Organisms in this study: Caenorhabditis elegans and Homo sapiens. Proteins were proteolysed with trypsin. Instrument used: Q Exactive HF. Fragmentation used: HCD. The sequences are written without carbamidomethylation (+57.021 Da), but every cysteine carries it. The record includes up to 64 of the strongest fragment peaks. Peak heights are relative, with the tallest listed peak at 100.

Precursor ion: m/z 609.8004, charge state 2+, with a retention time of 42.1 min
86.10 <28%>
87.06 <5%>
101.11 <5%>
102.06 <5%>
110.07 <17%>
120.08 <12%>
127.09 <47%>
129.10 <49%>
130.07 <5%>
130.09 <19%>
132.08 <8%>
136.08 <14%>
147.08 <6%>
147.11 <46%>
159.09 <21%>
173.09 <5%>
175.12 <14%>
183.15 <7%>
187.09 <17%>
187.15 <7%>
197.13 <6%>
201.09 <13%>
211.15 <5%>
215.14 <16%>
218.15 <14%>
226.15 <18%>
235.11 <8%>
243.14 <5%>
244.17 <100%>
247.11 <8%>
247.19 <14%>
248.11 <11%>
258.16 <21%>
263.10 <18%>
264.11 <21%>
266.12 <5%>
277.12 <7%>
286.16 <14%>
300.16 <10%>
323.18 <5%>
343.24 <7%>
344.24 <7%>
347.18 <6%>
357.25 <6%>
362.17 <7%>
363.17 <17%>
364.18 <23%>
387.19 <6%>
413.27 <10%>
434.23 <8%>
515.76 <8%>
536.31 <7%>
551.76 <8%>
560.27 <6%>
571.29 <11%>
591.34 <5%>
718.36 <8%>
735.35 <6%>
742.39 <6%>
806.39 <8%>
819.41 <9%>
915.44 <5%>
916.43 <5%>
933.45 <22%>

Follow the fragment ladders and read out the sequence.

The precursor's neutral mass is 1217.586 Da, given m/z 609.8004 and charge 2+.

The y series is read from the C-terminus and starts from water plus a proton (19.018):
y1 147.11: +128.09 = K
y2 218.15: +71.04 = A
y4 434.23: +216.08 = tentatively D + T, or E + S, order unknown
y5 571.29: +137.06 = H
y6 718.36: +147.07 = F
y7 819.41: +101.05 = T
y8 933.45: +114.04 = N
From the last y ion to the whole peptide (MH+): 285.14 = tentatively E + R, or V + W, order unknown

Together the steps give [285.14 Da]NTFH[216.08 Da]AK, with each open stretch written as its mass.

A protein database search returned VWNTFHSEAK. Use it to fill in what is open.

VW accounts for the 285.14 gap (calc. 285.148).
SE accounts for the 216.08 gap (calc. 216.075).
Peptide mass: 1217.583 Da (calculated).

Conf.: 0.99
Interpreted peaks: 147.11 = y1; 218.15 = y2; 434.23 = y4; 571.29 = y5; 718.36 = y6; 819.41 = y7; 933.45 = y8; 560.27 = y9++; 286.16 = b2; 129.10 = y1-H2O; 130.09 = y1-NH3; 915.44 = y8-H2O; 916.43 = y8-NH3; 551.76 = y9-NH3++; 258.16 = a2; 87.06 = Imm-N; 101.11 = Imm-K; 102.06 = Imm-E; 110.07 = Imm-H; 120.08 = Imm-F; 159.09 = Imm-W